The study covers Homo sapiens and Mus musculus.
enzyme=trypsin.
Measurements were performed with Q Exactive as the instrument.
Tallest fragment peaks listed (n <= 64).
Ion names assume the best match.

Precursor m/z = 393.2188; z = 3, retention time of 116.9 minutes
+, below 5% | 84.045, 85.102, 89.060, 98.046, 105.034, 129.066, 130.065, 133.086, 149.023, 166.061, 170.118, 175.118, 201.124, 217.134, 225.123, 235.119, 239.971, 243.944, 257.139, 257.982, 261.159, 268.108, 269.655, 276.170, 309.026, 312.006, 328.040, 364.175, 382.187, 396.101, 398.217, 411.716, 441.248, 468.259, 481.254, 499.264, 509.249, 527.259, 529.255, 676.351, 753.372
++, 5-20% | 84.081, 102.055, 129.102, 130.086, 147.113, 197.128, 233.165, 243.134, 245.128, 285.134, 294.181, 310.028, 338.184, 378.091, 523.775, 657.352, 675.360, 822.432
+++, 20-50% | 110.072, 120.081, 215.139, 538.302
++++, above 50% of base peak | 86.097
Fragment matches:
  147.113 y1
  294.181 y2
  441.248 y3
  538.302 y4
  269.655 y4^2
  675.360 y5
  338.184 y5^2
  822.432 y6
  411.716 y6^2
  468.259 y7^2
  243.134 b2
  129.102 y1-H2O
  130.086 y1-NH3
  276.170 y2-H2O
  523.775 y8-H2O^2
  225.123 b2-H2O
  215.139 a2
  217.134 int. PF-CO
  233.165 int. IF-CO
  235.119 int. HP
  245.128 int. PF
  257.139 int. FH-CO
  261.159 int. IF
  285.134 int. FH
  382.187 int. FHP
  398.217 int. IFH
  527.259 int. EIFH
  529.255 int. FHPF
  84.045 Imm-E-H2O
  84.081 Imm-K-NH3
  86.097 Imm-L/I
  102.055 Imm-E
  110.072 Imm-H
  120.081 Imm-F
Proposed sequence: LEIFHPFFK, 50% / LELFHPFFK, 50%
Mass alone cannot separate the I and L versions.